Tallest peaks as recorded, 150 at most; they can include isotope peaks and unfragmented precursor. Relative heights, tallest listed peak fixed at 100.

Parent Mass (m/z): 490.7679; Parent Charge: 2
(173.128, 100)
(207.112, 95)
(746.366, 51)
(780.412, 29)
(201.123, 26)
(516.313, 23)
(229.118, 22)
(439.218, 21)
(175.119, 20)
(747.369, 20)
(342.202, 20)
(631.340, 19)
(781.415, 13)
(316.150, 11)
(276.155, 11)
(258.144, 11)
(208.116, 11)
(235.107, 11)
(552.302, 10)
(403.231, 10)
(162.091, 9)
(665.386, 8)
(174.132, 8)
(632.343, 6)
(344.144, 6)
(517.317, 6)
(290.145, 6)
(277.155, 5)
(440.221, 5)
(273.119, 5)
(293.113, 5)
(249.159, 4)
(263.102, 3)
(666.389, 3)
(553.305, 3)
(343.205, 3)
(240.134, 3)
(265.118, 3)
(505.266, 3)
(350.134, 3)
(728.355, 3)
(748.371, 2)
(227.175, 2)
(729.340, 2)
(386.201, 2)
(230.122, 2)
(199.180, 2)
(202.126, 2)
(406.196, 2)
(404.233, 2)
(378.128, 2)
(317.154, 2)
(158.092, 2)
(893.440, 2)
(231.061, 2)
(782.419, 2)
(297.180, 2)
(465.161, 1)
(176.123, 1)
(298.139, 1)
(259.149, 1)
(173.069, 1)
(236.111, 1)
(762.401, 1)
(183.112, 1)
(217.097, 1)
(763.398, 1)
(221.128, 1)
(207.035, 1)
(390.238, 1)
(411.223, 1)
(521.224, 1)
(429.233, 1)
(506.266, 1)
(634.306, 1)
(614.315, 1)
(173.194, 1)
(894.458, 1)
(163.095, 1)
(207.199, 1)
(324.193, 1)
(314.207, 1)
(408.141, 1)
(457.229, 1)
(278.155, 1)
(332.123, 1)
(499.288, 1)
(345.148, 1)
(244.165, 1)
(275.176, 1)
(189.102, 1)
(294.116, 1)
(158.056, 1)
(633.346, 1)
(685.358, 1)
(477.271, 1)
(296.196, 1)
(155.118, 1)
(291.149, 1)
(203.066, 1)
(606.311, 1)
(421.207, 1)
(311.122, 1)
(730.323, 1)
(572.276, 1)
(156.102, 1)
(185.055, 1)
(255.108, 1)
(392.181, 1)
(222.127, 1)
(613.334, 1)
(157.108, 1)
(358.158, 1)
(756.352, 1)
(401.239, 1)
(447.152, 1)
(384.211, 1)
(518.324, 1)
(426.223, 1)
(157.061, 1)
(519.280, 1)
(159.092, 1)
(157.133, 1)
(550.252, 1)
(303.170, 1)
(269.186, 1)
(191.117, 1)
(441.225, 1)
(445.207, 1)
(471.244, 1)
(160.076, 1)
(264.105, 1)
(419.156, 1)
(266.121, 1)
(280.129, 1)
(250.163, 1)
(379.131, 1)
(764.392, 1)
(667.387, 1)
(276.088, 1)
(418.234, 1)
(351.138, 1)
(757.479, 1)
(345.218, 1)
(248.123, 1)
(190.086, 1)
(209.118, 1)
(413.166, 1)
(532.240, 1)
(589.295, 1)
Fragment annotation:
* 173.13 = a2
* 174.13 = a2 isotope
* 183.11 = b2-H2O
* 201.12 = b2
* 202.13 = b2 isotope
* 258.14 = y2-H2O
* 259.15 = y2-H2O isotope
* 276.16 = y2
* 277.16 = y2 isotope
* 298.14 = b3-H2O
* 316.15 = b3
* 317.15 = b3 isotope
* 324.19 = y5-H2O++
* 342.20 = int LDL
* 343.21 = int LDL isotope
* 390.24 = int LLY
* 401.24 = a4
* 406.20 = int LYE
* 411.22 = b4-H2O
* 421.21 = y3-H2O
* 429.23 = b4
* 439.22 = y3
* 440.22 = y3 isotope
* 441.23 = y3 2nd isotope
* 505.27 = int DLLY
* 506.27 = int DLLY isotope
* 519.28 = int LLYE
* 552.30 = y4
* 553.31 = y4 isotope
* 665.39 = y5
* 666.39 = y5 isotope
* 667.39 = y5 2nd isotope
* 762.40 = y6-H2O
* 763.40 = y6-H2O isotope
* 780.41 = y6
* 781.42 = y6 isotope
* 782.42 = y6 2nd isotope
Candidate: SLDLLYEK, probability 0.99
Molecular formula: C45H73N9O15
Matched intensity: 43%
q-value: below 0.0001
From protein: Tellurite resistance protein (SPO2986, Q5LP64)
Location: 162-169
Apparently also in the isolation window: SFDDLIDR, 2+, precursor 490.74. Ions: y1 175.12, b2 235.11, y2 290.15, b3 350.13, y3 403.23, b4 465.16, y4 516.31, y5 631.34, y6 746.37, y7 893.44

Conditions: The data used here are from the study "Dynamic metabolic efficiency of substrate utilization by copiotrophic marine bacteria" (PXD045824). Species listed for the study: Alteromonas macleodii and Ruegeria pomeroyi DSS-3. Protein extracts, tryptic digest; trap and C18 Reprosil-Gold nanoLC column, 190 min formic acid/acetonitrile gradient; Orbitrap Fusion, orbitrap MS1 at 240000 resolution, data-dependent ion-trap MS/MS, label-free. Sample details: strain: DSS-3; material: cells; medium: acetate. Protease for the digest: trypsin. The mass spectrometer was Orbitrap Fusion.